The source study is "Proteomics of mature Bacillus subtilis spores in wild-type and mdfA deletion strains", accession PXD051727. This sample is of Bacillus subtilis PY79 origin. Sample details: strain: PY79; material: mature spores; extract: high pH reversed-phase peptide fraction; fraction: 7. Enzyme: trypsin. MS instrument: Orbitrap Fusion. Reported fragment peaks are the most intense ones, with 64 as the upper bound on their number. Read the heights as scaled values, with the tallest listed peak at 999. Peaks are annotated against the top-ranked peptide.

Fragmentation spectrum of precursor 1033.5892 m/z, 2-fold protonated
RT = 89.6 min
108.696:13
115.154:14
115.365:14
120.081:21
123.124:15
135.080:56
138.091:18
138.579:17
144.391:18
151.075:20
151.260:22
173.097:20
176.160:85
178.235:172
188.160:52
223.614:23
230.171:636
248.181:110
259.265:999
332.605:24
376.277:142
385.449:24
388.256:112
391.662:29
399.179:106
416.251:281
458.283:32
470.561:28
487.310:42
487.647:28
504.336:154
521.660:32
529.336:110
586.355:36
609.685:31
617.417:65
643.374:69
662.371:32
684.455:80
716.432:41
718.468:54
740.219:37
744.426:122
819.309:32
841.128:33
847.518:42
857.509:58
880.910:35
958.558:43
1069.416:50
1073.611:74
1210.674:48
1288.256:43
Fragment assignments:
imm F: 120.081
intact tag: 230.171
y1: 376.277
a1: 388.256
b1: 416.251
y2-NH3: 487.310
y2: 504.336
b2: 529.336
b3: 586.355
y3: 617.417
b4: 643.374
a5: 716.432
y4: 718.468
b5: 744.426
y5: 847.518
b6: 857.509
b7: 958.558
Likeliest peptide: (tmt)-WLGGTLTNFETIQK(tmt), 0.99
Modified residues: a TMT 6/10/11-plex tag on the N-terminus and a TMT 6/10/11-plex tag on K14 | Chemical formula: C90[13C]8H154N20[15N]2O26 | Calculated mass: 2065.1614 Da | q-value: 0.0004 | From protein: Small ribosomal subunit protein uS2 (rpsB, P21464) | Location: 96-109 | Species: Bacillus subtilis | Neutral mass: 2065.164 Da | Order not fixed by the main ion series: N8-F9